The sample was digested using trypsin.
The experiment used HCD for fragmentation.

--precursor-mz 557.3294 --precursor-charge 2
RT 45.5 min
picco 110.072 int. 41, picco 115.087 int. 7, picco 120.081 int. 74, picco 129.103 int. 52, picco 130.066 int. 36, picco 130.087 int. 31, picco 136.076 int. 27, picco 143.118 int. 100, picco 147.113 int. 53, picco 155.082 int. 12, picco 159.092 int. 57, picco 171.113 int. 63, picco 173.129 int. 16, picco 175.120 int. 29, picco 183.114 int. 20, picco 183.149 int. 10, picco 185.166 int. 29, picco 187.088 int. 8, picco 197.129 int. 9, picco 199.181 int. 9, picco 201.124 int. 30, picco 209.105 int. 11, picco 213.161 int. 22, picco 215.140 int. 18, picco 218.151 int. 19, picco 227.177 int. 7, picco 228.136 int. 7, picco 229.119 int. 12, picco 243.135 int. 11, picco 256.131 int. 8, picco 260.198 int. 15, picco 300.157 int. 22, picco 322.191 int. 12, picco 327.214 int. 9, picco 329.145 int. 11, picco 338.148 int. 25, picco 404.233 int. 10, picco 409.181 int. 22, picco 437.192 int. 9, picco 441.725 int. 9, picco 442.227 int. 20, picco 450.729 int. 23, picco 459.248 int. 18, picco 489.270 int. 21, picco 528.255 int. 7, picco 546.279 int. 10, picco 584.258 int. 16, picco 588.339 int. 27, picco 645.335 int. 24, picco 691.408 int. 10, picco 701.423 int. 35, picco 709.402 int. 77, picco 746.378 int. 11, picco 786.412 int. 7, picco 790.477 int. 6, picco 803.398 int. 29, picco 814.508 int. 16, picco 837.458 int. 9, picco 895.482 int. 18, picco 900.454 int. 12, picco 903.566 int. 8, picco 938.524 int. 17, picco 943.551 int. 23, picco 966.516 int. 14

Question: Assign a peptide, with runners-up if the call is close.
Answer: AVEILVNDLK
Estimated confidence: 99%
Runners-up: none found

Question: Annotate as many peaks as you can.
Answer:
147.113 y1+
260.198 y2+
489.270 y4+
588.339 y5+
701.423 y6+
814.508 y7+
943.551 y8+
171.113 b2+
300.157 b3+
129.103 y1-H2O+
130.087 y1-NH3+
143.118 a2+
329.145 internal VND

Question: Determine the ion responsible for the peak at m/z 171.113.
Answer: Ion: b2+. m/z: 171.113. Corresponds to the first 2 residues (AV), charge 1+.

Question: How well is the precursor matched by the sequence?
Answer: The deviation from the calculated m/z of 557.3293 is +0.1 ppm.

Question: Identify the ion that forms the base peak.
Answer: Ion: a2+. m/z: 143.118. Corresponds to the first 2 residues (AV), charge 1+, minus CO.

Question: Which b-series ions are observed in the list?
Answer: b2 and b3.